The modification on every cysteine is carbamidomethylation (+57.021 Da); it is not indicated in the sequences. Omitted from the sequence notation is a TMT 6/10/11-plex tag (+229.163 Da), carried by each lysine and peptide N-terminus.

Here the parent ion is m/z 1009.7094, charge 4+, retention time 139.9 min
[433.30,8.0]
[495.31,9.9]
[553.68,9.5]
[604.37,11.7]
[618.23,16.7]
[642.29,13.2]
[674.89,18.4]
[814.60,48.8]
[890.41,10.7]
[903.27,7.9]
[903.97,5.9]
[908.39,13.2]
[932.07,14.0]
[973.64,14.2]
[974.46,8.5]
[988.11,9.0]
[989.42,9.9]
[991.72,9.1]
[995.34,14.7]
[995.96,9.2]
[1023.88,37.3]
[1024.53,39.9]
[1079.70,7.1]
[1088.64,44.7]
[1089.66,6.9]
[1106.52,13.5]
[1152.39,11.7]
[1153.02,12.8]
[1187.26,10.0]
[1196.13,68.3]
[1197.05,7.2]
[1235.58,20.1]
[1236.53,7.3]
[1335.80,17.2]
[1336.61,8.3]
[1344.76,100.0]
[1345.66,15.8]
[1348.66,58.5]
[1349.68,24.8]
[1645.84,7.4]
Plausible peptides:
1. CSETGGSVVELPTVSQEPSGPSDSETDCM(ox)YGNGK | 90%
Modifications: oxidation on M29; Calculated monoisotopic mass: 4034.8073 Da; Explained intensity: 66%; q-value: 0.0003
Peak labels: y2 at 433.30, y4 at 604.37, b11²⁺ at 674.89, b7-H2O at 890.41, y14²⁺ at 903.27, b7 at 908.39, y15²⁺ at 932.07, b8-H2O at 989.42, b17²⁺ at 995.34, y17²⁺ at 1023.88, y18-H2O²⁺ at 1079.70, y18²⁺ at 1088.64, b9 at 1106.52, y19²⁺ at 1152.39, y20²⁺ at 1196.13, b10 at 1235.58, y23-H2O²⁺ at 1335.80, y23²⁺ at 1344.76, b11 at 1348.66, b11 iso1 at 1349.68, b14 at 1645.84

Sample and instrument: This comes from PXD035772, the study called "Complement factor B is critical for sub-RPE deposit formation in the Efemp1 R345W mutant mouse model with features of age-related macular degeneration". The sample analysed here came from Mus musculus. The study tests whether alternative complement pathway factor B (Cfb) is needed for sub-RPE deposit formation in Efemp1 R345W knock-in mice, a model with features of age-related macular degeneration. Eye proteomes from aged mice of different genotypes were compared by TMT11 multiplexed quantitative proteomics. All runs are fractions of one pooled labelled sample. Digestion protease: trypsin. The instrument was Orbitrap Fusion Lumos, and the fragmentation method was CID. The fragment scans are low resolution (about ±0.5 m/z).